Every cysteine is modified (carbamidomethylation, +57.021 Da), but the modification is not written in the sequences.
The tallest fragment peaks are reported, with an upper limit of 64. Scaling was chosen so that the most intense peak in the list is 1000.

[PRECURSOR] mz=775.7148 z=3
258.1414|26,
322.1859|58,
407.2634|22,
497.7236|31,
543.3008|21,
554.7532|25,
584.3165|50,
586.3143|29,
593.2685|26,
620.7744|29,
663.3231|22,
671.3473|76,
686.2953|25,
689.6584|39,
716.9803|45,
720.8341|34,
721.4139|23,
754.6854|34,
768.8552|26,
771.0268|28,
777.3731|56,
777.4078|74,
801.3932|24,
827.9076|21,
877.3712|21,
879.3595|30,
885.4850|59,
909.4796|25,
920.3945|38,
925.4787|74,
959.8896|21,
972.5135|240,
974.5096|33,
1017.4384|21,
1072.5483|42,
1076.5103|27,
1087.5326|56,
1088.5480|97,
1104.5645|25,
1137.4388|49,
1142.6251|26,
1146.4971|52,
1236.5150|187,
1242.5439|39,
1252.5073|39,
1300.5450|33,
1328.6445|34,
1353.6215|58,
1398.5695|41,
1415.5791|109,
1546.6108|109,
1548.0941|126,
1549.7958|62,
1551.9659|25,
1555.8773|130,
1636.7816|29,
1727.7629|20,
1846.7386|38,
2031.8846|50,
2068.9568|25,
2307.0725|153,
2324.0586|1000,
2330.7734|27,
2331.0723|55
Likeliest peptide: MVQVHELGCEGISK(+86.04)SYVFR, 40%
Neutral mass: 2324.123 Da
Fragment ions: {"y7": 972.51, "y18-H2O++": 1088.55, "y5": 671.35, "y6": 885.49, "b12": 1353.62, "y2": 322.19, "y4": 584.32, "b13++": 720.83, "b11++": 620.77, "b14-H2O": 1636.78, "y9": 1142.63, "y13++": 801.39, "b14++": 827.91, "y8++": 543.30}

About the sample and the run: The biological material was derived from Mus musculus. enzyme=trypsin. For these measurements the instrument was timsTOF Pro. Where isotope peaks gave a fragment's charge, it was converted to its singly charged m/z.